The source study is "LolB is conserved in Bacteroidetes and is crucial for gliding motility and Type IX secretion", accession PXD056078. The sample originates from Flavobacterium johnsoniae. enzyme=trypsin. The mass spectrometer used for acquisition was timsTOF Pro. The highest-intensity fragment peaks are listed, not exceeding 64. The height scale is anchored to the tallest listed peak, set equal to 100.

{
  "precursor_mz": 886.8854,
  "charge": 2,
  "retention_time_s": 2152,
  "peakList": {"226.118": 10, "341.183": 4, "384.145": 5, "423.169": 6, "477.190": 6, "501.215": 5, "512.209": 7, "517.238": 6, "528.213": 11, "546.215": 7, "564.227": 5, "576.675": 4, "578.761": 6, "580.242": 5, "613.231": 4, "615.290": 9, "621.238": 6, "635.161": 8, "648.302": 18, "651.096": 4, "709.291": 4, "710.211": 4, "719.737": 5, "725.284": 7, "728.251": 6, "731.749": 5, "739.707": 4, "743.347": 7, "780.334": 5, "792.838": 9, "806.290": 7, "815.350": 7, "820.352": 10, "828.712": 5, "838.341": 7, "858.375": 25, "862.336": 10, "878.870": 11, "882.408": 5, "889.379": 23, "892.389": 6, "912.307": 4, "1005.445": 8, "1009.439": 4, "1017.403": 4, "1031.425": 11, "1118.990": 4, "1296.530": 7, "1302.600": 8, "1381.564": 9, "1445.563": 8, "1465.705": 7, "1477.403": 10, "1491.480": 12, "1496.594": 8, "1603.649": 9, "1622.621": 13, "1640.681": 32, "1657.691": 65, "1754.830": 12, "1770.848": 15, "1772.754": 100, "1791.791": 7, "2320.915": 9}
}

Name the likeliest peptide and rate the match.
TSSGSGSGFFDQHFSQP (prob. 99%)

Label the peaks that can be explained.
615.29 y5 | 743.35 y6 | 858.38 y7 | 1005.45 y8 | 792.84 y15 2+ | 477.19 b6 | 564.23 b7 | 1657.69 b16 | 226.12 y2-H2O | 546.22 b7-H2O | 1772.75 p

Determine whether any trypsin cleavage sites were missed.
Missed cleavages: none.

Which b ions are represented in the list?
b6, b7 and b16.